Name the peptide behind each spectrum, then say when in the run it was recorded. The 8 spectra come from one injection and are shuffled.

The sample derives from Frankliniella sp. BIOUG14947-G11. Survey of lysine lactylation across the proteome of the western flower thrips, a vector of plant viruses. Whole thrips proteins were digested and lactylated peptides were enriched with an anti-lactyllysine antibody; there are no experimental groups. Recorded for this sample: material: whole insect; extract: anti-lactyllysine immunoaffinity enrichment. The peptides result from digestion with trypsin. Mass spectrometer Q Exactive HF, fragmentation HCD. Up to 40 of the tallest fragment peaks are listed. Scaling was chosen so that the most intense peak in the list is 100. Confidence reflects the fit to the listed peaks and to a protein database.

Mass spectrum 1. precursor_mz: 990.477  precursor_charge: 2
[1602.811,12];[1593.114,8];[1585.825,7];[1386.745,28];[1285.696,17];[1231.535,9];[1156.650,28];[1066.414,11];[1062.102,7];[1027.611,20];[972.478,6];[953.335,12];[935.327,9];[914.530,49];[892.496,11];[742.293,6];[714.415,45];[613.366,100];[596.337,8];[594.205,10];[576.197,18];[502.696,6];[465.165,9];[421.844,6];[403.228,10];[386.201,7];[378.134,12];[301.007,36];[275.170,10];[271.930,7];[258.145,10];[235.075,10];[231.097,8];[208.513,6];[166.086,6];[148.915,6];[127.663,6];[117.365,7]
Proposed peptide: TEM[Oxidation]SETEEIK[Lactyl]TPLQQK (0.90)
Peak labels: b2 at 231.097; internal M[Oxidation]S at 235.075; y2-NH3 at 258.145; y2 at 275.170; b3 at 378.134; y3-NH3 at 386.201; y3 at 403.228; b4 at 465.165; b5-H2O at 576.197; b5 at 594.205; y5-NH3 at 596.337; y5 at 613.366; y6 at 714.415; y7 at 914.530; b8-H2O at 935.327; b8 at 953.335; y8 at 1027.611; b9 at 1066.414; y9 at 1156.650; y10 at 1285.696; y11 at 1386.745; y13 at 1602.811
RT: 39.9 min

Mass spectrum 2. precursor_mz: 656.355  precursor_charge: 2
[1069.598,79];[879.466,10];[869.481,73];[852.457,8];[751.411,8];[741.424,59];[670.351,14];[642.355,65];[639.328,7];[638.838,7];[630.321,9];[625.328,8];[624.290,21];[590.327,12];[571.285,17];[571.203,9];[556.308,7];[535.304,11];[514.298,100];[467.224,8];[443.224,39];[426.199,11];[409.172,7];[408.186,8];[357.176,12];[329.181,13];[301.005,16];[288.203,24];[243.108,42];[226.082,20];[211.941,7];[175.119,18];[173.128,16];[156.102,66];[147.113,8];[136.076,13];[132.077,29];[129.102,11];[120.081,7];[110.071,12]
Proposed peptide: NQK[Lactyl]QVQPEIR (0.90)
Peak labels: y1 at 175.119; b2-NH3 at 226.082; b2 at 243.108; y2 at 288.203; internal QK[Lactyl] at 329.181; b3-NH3 at 426.199; b3 at 443.224; y4 at 514.298; y8++ at 535.304; internal QK[Lactyl]QV at 556.308; b4 at 571.285; y9-H2O++ at 590.327; y5-NH3 at 625.328; y5 at 642.355; b5 at 670.351; y6 at 741.424; y7-NH3 at 852.457; y7 at 869.481; y8 at 1069.598
RT: 25.6 min

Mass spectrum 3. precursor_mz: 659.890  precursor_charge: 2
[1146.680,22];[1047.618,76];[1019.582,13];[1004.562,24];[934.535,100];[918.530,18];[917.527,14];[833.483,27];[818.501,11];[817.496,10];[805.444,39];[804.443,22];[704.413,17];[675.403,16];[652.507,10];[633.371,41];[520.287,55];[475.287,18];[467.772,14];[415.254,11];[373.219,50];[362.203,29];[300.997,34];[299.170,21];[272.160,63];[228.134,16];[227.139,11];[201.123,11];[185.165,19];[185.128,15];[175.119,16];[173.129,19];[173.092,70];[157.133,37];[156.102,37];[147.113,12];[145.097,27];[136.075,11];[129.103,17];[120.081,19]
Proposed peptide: TAVITK[Lactyl]LFPTR (0.90)
Peak labels: imm. F at 120.081; a2 at 145.097; b2 at 173.092; y1 at 175.119; b3 at 272.160; y3 at 373.219; internal ITK[Lactyl] at 415.254; y7++ at 467.772; y4 at 520.287; y5 at 633.371; y6 at 833.483; y7 at 934.535; y8 at 1047.618; y9 at 1146.680
RT: 57.8 min

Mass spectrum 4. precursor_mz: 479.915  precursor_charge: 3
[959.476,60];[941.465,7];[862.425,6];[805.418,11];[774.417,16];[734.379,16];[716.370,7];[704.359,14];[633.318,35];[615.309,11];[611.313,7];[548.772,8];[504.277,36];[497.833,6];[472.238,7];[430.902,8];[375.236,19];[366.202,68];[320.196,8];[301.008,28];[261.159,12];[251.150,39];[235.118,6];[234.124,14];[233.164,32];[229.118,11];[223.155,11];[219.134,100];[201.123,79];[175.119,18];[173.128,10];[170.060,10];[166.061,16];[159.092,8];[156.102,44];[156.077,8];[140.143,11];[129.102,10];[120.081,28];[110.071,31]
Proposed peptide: DLLHPSAAEEK[Lactyl]R (0.90)
Peak labels: imm. H at 110.071; y1 at 175.119; a2 at 201.123; internal LH-CO at 223.155; b2 at 229.118; internal HP at 235.118; internal LH at 251.150; y2 at 375.236; y3 at 504.277; y9++ at 548.772; y4-H2O at 615.309; y4 at 633.318; y5 at 704.359; b7-H2O at 716.370; b7 at 734.379; b8 at 805.418; y7 at 862.425; y8-H2O at 941.465; y8 at 959.476
RT: 33.6 min

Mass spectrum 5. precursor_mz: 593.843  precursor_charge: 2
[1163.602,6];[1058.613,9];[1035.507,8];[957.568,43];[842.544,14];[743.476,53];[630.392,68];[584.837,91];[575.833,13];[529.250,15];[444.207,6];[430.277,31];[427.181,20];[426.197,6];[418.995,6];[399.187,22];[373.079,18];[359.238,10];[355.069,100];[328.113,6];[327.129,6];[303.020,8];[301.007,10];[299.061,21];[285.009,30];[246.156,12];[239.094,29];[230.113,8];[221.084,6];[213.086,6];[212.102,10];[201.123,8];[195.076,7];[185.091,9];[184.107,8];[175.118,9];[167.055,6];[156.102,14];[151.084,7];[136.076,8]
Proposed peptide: QTDVIK[Lactyl]AIAR (0.90)
Peak labels: y1 at 175.118; b2-H2O at 212.102; b2-NH3 at 213.086; b2 at 230.113; y2 at 246.156; b3-H2O at 327.129; b3-NH3 at 328.113; y3 at 359.238; b4-H2O at 426.197; b4-NH3 at 427.181; y4 at 430.277; b4 at 444.207; p-H2O++ at 584.837; y5 at 630.392; y6 at 743.476; y7 at 842.544; y8 at 957.568; y9 at 1058.613
RT: 41.0 min

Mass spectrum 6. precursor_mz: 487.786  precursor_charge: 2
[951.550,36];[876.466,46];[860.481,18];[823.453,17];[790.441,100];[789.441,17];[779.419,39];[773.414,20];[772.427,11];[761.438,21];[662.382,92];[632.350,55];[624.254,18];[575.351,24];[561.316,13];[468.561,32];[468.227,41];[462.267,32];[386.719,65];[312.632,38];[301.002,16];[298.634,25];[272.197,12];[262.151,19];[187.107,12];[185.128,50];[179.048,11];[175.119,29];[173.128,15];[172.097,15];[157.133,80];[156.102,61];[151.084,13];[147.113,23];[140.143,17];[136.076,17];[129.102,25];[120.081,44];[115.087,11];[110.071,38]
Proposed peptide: ALQSLK[Lactyl]SR (0.90)
Peak labels: a2 at 157.133; y1 at 175.119; b2 at 185.128; y2 at 262.151; y6-H2O++ at 386.719; y3 at 462.267; y4 at 575.351; y5 at 662.382; y6-H2O at 772.427; y6-NH3 at 773.414; y6 at 790.441
RT: 25.7 min

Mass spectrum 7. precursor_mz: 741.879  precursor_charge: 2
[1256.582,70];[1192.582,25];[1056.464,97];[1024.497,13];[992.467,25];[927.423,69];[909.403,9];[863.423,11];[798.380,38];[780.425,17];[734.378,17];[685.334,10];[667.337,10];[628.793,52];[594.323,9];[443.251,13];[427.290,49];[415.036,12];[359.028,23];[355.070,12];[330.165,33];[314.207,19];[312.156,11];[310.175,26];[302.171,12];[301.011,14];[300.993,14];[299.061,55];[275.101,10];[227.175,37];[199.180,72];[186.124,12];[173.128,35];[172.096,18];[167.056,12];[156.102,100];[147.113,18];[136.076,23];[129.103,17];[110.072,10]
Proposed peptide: ILK[Lactyl]EEGM[Oxidation]NGLYK (0.90)
Peak labels: y1-H2O at 129.103; imm. Y at 136.076; y1 at 147.113; a2 at 199.180; b2 at 227.175; internal K[Lactyl]E-CO at 302.171; y2 at 310.175; internal K[Lactyl]E-H2O at 312.156; internal LK[Lactyl] at 314.207; internal K[Lactyl]E at 330.165; b3 at 427.290; internal LK[Lactyl]E at 443.251; y5 at 594.323; y10++ at 628.793; y11++ at 685.334; y7-CH4SO at 734.378; y7 at 798.380; y8-CH4SO at 863.423; y8-H2O at 909.403; y8 at 927.423; y9-CH4SO at 992.467; y9 at 1056.464; y10-CH4SO at 1192.582; y10 at 1256.582
RT: 35.4 min

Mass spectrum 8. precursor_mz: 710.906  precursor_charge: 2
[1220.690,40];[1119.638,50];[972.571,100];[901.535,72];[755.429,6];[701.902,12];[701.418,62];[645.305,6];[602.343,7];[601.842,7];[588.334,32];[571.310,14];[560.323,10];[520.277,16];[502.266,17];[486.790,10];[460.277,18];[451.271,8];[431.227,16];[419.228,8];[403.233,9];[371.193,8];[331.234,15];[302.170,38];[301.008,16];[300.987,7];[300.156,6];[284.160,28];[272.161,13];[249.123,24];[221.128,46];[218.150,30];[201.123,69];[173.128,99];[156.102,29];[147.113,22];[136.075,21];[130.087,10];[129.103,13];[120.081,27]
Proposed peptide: SLTFAK[Lactyl]LQEIAK (0.90)
Peak labels: imm. F at 120.081; y1-H2O at 129.103; y1-NH3 at 130.087; y1 at 147.113; a2 at 173.128; b2 at 201.123; y2 at 218.150; internal TF-CO at 221.128; internal TF at 249.123; internal AK[Lactyl] at 272.161; b3-H2O at 284.160; b3 at 302.170; y3 at 331.234; internal LQE at 371.193; internal FAK[Lactyl] at 419.228; b4-H2O at 431.227; y7++ at 451.271; y4 at 460.277; y8++ at 486.790; b5-H2O at 502.266; b5 at 520.277; y9++ at 560.323; y5-NH3 at 571.310; y5 at 588.334; y10-H2O++ at 601.842; y10-H2O++ isotope at 602.343; y6 at 701.418; p-H2O++ at 701.902; y7 at 901.535; y8 at 972.571; y9 at 1119.638; y10 at 1220.690
RT: 59.5 min